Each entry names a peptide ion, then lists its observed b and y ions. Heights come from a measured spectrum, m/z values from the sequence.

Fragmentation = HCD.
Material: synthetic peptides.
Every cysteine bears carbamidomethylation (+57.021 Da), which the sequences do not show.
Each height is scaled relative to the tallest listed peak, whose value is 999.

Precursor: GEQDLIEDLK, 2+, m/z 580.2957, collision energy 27
147.113 205 y1
187.071 892 b2
260.197 532 y2
309.179 13 y5^2+
315.130 261 b3
365.721 35 y6^2+
375.224 349 y3
430.157 240 b4
487.264 584 y8^2+
504.266 979 y4
543.241 249 b5
551.785 73 y9^2+
617.350 999 y5
656.325 83 b6
730.435 462 y6
785.368 21 b7
845.461 991 y7
900.395 21 b8
973.520 552 y8
1013.479 14 b9

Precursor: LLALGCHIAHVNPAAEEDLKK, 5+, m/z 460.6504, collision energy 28
147.113 135 y1
194.650 121 y3^2+
227.175 399 b2
252.163 40 y4^2+
275.208 120 y2
298.213 67 b3
316.684 56 y5^2+
334.182 44 y9^3+
372.196 113 y10^3+
381.206 63 y6^2+
383.207 12 b7^2+
388.292 153 y3
405.219 24 y11^3+
416.724 150 y7^2+
433.905 38 b12^3+
450.905 13 y12^3+
452.243 33 y8^2+
466.255 54 b13^3+
500.769 474 y9^2+
503.319 189 y4
543.797 23 b10^2+
557.791 121 y10^2+
557.965 115 y15^3+
607.325 136 y11^2+
611.309 77 y16^3+
630.316 999 y17^3+
632.361 243 y5
650.353 77 b12^2+
668.011 490 y18^3+
675.854 38 y12^2+
691.690 277 y19^3+
711.373 52 y13^2+
761.404 248 y6
767.915 40 y14^2+
769.917 25 b15^2+
832.441 434 y7
834.438 58 b16^2+
836.444 63 y15^2+
903.478 59 y8
944.970 19 y17^2+
1000.531 164 y9
1001.512 74 y18^2+
1114.574 39 y10

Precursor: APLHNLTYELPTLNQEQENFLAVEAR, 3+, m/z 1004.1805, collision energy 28
169.097 31 b2
175.119 124 y1
246.156 250 y2
375.199 607 y3
474.267 338 y4
520.264 112 b9^2+
545.304 521 y5
576.806 144 b10^2+
588.804 47 y10^2+
646.367 130 b6
658.388 293 y6
675.856 116 b12^2+
747.415 84 b7
805.457 181 y7
853.449 166 b15^2+
910.478 166 b8
917.970 100 b16^2+
919.500 385 y8
929.968 422 y16^2+
1039.521 494 b9
1046.521 89 b18^2+
1048.542 319 y9
1103.542 62 b19^2+
1152.605 999 b10
1176.601 428 y10
1305.643 354 y11
1350.705 128 b12
1433.702 196 y12
1463.789 124 b13
1547.745 208 y13

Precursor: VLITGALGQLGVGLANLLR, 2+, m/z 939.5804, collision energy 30
175.119 131 y1
213.160 340 b2
326.244 45 b3
427.292 45 b4
515.330 49 y4
555.350 296 b6
586.367 194 y5
668.434 51 b7
699.451 61 y6
756.473 504 y7
853.514 62 b9
855.541 76 y8
912.562 755 y9
1025.647 412 y10
1153.705 211 y11
1210.727 999 y12
1323.811 354 y13
1394.848 81 y14
1451.869 251 y15
1552.917 235 y16

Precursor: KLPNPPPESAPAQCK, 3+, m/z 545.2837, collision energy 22
147.113 52 y1
302.150 360 y5^2+
324.197 238 b6^2+
339.239 49 b3
372.724 40 b7^2+
437.245 161 b8^2+
480.761 97 b9^2+
516.280 518 b10^2+
542.758 999 y10^2+
550.335 308 b5
600.325 44 b12^2+
603.292 698 y5
648.306 41 y12^2+
664.354 58 b13^2+
674.329 82 y6
761.361 172 y7
987.456 184 y9
1031.552 108 b10

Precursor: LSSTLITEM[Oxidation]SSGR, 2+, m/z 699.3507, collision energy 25
175.119 7 y1
201.123 85 b2
232.140 45 y2
319.172 38 y3
389.203 127 b4
406.204 77 y4
448.711 19 y8^2+
502.287 246 b5
505.253 38 y9^2+
553.240 101 y5
555.777 39 y10^2+
599.293 82 y11^2+
615.371 105 b6
642.809 38 y12^2+
682.282 229 y6
716.419 21 b7
783.330 999 y7
845.461 8 b8
896.414 873 y8
992.497 11 b9
1009.498 263 y9
1110.546 98 y10
1197.578 128 y11
1284.610 46 y12